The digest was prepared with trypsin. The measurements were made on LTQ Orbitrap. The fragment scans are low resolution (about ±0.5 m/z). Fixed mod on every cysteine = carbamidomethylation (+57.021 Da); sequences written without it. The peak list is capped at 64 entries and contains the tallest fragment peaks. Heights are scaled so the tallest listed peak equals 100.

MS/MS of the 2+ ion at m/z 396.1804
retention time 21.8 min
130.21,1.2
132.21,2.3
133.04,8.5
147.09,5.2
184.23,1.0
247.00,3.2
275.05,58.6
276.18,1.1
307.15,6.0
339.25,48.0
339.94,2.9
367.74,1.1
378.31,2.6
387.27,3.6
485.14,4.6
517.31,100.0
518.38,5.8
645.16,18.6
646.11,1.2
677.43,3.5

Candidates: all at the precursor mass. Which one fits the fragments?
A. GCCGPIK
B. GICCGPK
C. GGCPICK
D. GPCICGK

Which one? C, GGCPICK.

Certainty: very strong
Assigned peaks: 147.09 y1, 247.00 a3, 275.05 b3, 307.15 y2, 339.25 y5^2+, 387.27 parent-18^2+, 485.14 b5, 517.31 y4, 518.38 y4 isotope, 645.16 b6, 646.11 b6 isotope, 677.43 y5